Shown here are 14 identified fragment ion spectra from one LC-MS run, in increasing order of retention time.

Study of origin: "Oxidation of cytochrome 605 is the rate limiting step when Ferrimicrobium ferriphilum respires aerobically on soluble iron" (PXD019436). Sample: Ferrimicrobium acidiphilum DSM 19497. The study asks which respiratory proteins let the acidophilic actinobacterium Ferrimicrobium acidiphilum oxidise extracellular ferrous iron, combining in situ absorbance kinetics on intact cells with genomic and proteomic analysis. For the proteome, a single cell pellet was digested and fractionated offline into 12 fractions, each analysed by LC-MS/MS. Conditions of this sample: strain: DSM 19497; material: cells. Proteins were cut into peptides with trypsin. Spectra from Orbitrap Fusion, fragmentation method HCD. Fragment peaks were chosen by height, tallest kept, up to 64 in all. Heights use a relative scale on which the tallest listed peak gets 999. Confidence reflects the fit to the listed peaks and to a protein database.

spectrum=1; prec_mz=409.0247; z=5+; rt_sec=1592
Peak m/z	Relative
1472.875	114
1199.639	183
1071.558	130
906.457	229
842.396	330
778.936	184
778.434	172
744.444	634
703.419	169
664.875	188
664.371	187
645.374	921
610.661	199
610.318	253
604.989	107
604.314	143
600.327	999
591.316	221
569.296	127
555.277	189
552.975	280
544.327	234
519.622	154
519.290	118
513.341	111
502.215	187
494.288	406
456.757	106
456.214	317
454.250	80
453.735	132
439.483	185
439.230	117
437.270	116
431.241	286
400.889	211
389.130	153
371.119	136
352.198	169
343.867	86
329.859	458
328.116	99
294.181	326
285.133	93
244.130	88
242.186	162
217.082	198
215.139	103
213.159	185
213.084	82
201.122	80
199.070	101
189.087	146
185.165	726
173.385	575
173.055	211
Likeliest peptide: IVGDTDLKPDDKVTLHFK
How sure: 0.99
Marked peaks: 173.055: int GD, 185.165: a(2), 189.087: int DT-CO, 199.070: int DT-H2O, 201.122: int VT, 213.159: b(2), 215.139: int TL, 217.082: int DT, 242.186: a(3), 244.130: int DK, 285.133: int HF, 294.181: y(2), 328.116: int PDD, 329.859: y(8)³⁺, 352.198: int TLH, 389.130: int GDTD, 431.241: y(3), 456.214: int KPDD, 494.288: y(8)²⁺, 519.290: y(13)³⁺, 519.622: y(13)³⁺ isotope, 544.327: y(4), 552.975: y(14)³⁺, 555.277: int PDDKV, 591.316: y(15)³⁺, 600.327: y(10)²⁺, 610.318: y(16)³⁺, 645.374: y(5), 664.371: y(11)²⁺, 664.875: y(11)²⁺ isotope, 744.444: y(6), 778.434: y(13)²⁺, 778.936: y(13)²⁺ isotope, 906.457: y(16)-NH3²⁺, 1199.639: y(10)

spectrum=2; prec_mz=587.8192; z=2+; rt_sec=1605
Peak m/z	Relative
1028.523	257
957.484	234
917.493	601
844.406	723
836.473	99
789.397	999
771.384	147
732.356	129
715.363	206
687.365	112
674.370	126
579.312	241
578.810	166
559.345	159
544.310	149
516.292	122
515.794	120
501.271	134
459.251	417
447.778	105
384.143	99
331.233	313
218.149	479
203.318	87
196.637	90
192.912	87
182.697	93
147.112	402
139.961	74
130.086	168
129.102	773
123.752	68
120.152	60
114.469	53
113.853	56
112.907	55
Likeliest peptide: SGLKDDVELAK
How sure: 0.99
Marked peaks: 129.102: y(1)-H2O, 130.086: y(1)-NH3, 147.112: y(1), 218.149: y(2), 331.233: y(3), 459.251: y(8)²⁺, 501.271: b(5), 515.794: y(9)²⁺, 516.292: y(9)²⁺ isotope, 544.310: y(10)²⁺, 559.345: y(5), 578.810: precursor-H2O²⁺, 579.312: precursor-NH3²⁺, 674.370: y(6), 687.365: a(7), 715.363: b(7), 771.384: y(7)-H2O, 789.397: y(7), 844.406: b(8), 917.493: y(8), 957.484: b(9), 1028.523: b(10)

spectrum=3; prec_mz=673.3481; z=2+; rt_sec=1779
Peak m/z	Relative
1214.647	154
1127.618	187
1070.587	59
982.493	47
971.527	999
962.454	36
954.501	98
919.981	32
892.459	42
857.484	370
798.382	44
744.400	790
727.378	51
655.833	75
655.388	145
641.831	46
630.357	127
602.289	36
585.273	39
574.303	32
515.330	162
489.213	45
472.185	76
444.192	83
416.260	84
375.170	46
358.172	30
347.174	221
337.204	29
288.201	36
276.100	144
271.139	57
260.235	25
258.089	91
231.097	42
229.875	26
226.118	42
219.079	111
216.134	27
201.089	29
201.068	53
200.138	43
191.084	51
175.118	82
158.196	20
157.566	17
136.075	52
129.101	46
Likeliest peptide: MSGVNINDVQIR
How sure: 0.99
Marked peaks: 175.118: y(1), 191.084: a(2), 201.068: b(2)-H2O, 219.079: b(2), 258.089: b(3)-H2O, 271.139: int GVN, 276.100: b(3), 288.201: y(2), 347.174: a(4), 358.172: int SGVN, 375.170: b(4), 416.260: y(3), 472.185: b(5)-NH3, 489.213: b(5), 515.330: y(4), 574.303: a(6), 585.273: b(6)-NH3, 602.289: b(6), 630.357: y(5), 727.378: y(6)-NH3, 744.400: y(6), 857.484: y(7), 954.501: y(8)-NH3, 971.527: y(8), 1070.587: y(9), 1127.618: y(10), 1214.647: y(11)

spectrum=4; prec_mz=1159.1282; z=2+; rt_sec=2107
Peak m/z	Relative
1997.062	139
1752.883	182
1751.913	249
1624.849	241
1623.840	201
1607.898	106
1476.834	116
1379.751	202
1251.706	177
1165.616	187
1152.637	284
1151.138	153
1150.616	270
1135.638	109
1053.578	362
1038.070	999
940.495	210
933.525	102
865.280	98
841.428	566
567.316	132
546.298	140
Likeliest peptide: IEPLLQDEQVVLVSAHGNSLR
How sure: 0.99
Marked peaks: 546.298: y(5), 567.316: int PLLQD, 841.428: y(8), 940.495: y(9), 1038.070: y(19)²⁺, 1053.578: y(10), 1135.638: y(11)-NH3, 1150.616: precursor-NH3²⁺, 1152.637: y(11), 1165.616: b(10), 1251.706: y(12), 1379.751: y(13), 1476.834: b(13), 1623.840: y(15), 1624.849: y(15) isotope, 1751.913: y(16)

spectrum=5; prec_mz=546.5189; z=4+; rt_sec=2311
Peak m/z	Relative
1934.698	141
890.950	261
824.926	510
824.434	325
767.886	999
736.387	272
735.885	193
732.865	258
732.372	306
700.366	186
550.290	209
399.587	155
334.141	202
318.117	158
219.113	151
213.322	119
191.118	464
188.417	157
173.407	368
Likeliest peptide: AFDAMLAGLAEHLAFHHGM[Oxidation]K
How sure: 0.90
Marked peaks: 191.118: a(2), 219.113: b(2), 334.141: b(3), 700.366: y(13)-CH4SO²⁺, 732.372: y(13)²⁺, 735.885: y(14)-CH4SO²⁺, 736.387: y(14)-CH4SO²⁺ isotope, 767.886: y(14)²⁺, 824.434: y(15)²⁺

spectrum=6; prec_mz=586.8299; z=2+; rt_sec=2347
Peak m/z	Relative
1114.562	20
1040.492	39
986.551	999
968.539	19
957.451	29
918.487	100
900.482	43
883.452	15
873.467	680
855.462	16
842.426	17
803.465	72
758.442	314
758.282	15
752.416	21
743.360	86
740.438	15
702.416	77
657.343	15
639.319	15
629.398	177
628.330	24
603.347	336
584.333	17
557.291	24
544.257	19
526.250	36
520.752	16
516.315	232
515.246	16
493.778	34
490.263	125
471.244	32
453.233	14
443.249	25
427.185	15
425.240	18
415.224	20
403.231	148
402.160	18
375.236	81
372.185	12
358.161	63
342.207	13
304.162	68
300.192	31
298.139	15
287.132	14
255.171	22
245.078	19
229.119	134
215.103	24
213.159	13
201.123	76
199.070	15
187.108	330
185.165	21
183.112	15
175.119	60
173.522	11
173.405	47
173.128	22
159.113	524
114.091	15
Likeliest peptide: SVLDELLVER
How sure: 0.99
Marked peaks: 159.113: a(2), 175.119: y(1), 185.165: int VL-CO, 187.108: b(2), 213.159: int VL, 245.078: int DE, 287.132: y(2)-NH3, 300.192: b(3), 304.162: y(2), 358.161: int LDE, 403.231: y(3), 415.224: b(4), 471.244: int LDEL, 493.778: y(8)²⁺, 516.315: y(4), 526.250: b(5)-H2O, 544.257: b(5), 629.398: y(5), 657.343: b(6), 740.438: y(6)-H2O, 752.416: b(7)-H2O, 758.442: y(6), 855.462: y(7)-H2O, 873.467: y(7), 968.539: y(8)-H2O, 986.551: y(8)
Probable co-eluting peptide: VELTNADVDTVIDSIR, 3+, precursor 587.31. Ions: 229.119: b(2), 375.236: y(3), 443.249: b(4), 490.263: y(4), 557.291: b(5), 603.347: y(5), 628.330: b(6), 702.416: y(6), 743.360: b(7), 803.465: y(7), 842.426: b(8), 918.487: y(8), 957.451: b(9)

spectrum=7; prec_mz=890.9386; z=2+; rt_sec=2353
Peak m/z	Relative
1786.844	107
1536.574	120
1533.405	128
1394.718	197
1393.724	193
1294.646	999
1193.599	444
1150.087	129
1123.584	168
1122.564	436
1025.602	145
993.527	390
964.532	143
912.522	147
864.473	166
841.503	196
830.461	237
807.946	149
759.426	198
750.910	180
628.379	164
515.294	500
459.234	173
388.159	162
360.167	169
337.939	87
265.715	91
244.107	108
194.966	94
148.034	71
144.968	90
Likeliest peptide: GSGWVTAEYAMLPAATR
How sure: 0.99
Marked peaks: 244.107: int GW, 360.167: a(4), 388.159: b(4), 515.294: y(5), 628.379: y(6), 759.426: y(7), 830.461: y(8), 993.527: y(9), 1122.564: y(10), 1193.599: y(11), 1294.646: y(12), 1393.724: y(13), 1394.718: y(13) isotope

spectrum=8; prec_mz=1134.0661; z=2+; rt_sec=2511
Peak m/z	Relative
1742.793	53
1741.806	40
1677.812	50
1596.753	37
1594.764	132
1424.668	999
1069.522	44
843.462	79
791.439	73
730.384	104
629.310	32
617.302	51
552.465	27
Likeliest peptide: IIGEIM[Oxidation]GIPEEYDQFVLER
How sure: 0.90
Marked peaks: 730.384: b(7), 791.439: y(6), 843.462: b(8), 1069.522: y(8), 1424.668: y(11), 1594.764: y(13), 1677.812: y(14)-CH4SO, 1741.806: y(14)

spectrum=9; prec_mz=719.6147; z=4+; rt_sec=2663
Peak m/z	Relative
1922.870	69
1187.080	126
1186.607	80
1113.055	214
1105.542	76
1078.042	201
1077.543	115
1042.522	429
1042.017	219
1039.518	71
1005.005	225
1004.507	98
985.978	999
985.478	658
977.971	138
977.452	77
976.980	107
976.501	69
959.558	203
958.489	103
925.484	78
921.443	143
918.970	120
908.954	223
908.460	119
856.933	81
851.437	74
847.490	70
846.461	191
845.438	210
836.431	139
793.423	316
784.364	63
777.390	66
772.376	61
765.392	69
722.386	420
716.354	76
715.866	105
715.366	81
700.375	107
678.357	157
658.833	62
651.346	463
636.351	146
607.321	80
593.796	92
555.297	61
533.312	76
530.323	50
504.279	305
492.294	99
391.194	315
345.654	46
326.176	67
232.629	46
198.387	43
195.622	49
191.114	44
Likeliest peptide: KLAGYSTFGNFSNRPAEELAAFLSER
How sure: 0.99
Marked peaks: 326.176: y(5)²⁺, 391.194: y(3), 504.279: y(4), 533.312: b(5), 593.796: b(11)²⁺, 651.346: y(5), 715.366: precursor-NH3⁴⁺, 722.386: y(6), 772.376: b(14)²⁺, 793.423: y(7), 836.431: y(15)-H2O²⁺, 845.438: y(15)²⁺, 851.437: b(8)-NH3, 908.460: b(9)-NH3, 918.970: y(16)²⁺, 925.484: b(9), 985.478: b(18)²⁺, 985.978: b(18)²⁺ isotope, 1004.507: y(18)²⁺, 1005.005: y(18)²⁺ isotope, 1039.518: b(10), 1042.017: b(19)²⁺, 1042.522: b(19)²⁺ isotope, 1077.543: b(20)²⁺, 1078.042: y(19)²⁺, 1113.055: b(21)²⁺, 1186.607: b(11)

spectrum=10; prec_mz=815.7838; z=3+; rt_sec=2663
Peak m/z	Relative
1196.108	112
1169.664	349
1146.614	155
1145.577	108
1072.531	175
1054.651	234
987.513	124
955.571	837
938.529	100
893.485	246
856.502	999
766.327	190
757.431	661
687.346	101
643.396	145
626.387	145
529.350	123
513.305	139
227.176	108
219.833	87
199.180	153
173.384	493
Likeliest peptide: IINTAIDTYGTLDVVVNNAGILR
How sure: 0.90
Marked peaks: 199.180: a(2), 227.176: b(2), 513.305: b(5), 529.350: y(5), 626.387: b(6), 643.396: y(6), 757.431: y(7), 856.502: y(8), 938.529: y(9)-NH3, 955.571: y(9), 987.513: b(9)-H2O, 1054.651: y(10), 1145.577: b(11)-H2O, 1169.664: y(11)

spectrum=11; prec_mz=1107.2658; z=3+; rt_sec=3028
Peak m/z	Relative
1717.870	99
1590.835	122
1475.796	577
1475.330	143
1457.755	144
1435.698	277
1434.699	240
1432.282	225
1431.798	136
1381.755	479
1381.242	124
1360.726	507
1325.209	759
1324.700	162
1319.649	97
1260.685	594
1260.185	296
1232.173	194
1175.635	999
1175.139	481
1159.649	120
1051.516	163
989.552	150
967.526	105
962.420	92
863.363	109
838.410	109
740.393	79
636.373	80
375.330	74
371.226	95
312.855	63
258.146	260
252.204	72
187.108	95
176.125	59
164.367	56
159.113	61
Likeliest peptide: SVALSTLEGLPSLVVHGAIDPLVNVSGGVDTFR
How sure: 0.90
Marked peaks: 159.113: a(2), 187.108: b(2), 258.146: b(3), 371.226: b(4), 838.410: y(8), 1051.516: y(10), 1175.139: y(23)²⁺, 1175.635: y(23)²⁺ isotope, 1260.185: y(25)²⁺, 1260.685: y(25)²⁺ isotope, 1324.700: y(26)²⁺, 1360.726: y(13), 1381.242: y(27)²⁺, 1431.798: y(28)²⁺, 1457.755: y(14)-H2O

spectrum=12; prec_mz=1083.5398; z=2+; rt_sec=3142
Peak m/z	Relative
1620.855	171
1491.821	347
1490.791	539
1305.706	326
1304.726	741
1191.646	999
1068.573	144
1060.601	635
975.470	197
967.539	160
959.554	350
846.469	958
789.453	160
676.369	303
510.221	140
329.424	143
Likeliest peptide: SSGSVEEWLMTLGITTGEIR
How sure: 0.90
Marked peaks: 676.369: y(6), 789.453: y(7), 846.469: y(8), 959.554: y(9), 1060.601: y(10), 1191.646: y(11), 1304.726: y(12), 1490.791: y(13)

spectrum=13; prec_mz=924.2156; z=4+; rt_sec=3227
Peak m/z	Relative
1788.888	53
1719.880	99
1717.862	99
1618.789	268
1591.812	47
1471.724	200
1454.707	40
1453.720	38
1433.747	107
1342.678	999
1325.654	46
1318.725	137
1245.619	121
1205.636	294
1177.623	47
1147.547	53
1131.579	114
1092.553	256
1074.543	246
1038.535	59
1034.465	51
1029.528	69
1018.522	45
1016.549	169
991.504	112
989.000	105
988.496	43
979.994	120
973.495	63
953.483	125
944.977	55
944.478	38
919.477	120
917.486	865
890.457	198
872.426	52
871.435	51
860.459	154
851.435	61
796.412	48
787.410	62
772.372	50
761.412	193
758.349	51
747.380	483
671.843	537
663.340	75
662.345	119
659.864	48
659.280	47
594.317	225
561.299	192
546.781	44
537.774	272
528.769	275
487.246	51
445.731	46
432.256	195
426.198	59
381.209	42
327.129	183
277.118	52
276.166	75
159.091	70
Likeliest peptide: RLFNMVETTILDGTQWAVFEPNDVGLWEGVTR
How sure: 0.99
Marked peaks: 159.091: immonium W, 276.166: y(2), 277.118: int FE, 327.129: int PND, 381.209: b(6)²⁺, 426.198: int PNDV, 432.256: y(4), 445.731: b(7)²⁺, 487.246: b(8)-H2O²⁺, 537.774: b(9)-H2O²⁺, 546.781: b(9)²⁺, 561.299: y(5), 594.317: b(10)-H2O²⁺, 659.864: b(11)²⁺, 662.345: b(5), 671.843: y(12)²⁺, 747.380: y(6), 761.412: b(6), 787.410: b(14)-H2O²⁺, 796.412: b(14)²⁺, 851.435: b(15)-H2O²⁺, 860.459: y(7), 890.457: b(7), 917.486: y(8), 944.478: b(16)-H2O²⁺, 944.977: b(16)-NH3²⁺, 953.483: b(16)²⁺, 973.495: b(8)-H2O, 979.994: b(17)-H2O²⁺, 989.000: b(17)²⁺, 991.504: b(8), 1016.549: y(9), 1029.528: b(18)-H2O²⁺, 1038.535: b(18)²⁺, 1074.543: b(9)-H2O, 1092.553: b(9), 1131.579: y(10), 1205.636: b(10), 1245.619: y(11), 1318.725: b(11), 1325.654: y(12)-NH3, 1342.678: y(12), 1433.747: b(12), 1453.720: y(13)-H2O, 1454.707: y(13)-NH3, 1471.724: y(13), 1591.812: b(14), 1618.789: y(14), 1717.862: y(15), 1719.880: b(15), 1788.888: y(16)

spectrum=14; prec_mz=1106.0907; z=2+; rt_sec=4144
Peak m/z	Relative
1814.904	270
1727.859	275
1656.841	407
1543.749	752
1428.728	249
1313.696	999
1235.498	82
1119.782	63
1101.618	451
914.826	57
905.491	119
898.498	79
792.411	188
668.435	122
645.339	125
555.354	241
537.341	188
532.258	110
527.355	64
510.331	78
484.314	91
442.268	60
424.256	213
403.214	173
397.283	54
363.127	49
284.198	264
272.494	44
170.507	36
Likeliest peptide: GLLLSAIDDPDPVLFLEPMR
How sure: 0.99
Marked peaks: 284.198: b(3), 397.283: b(4), 403.214: y(3), 484.314: b(5), 527.355: a(6), 532.258: y(4), 537.341: b(6)-H2O, 555.354: b(6), 645.339: y(5), 668.435: b(7), 792.411: y(6), 898.498: b(9), 905.491: y(7), 1101.618: y(9), 1313.696: y(11), 1428.728: y(12), 1543.749: y(13), 1656.841: y(14), 1727.859: y(15), 1814.904: y(16)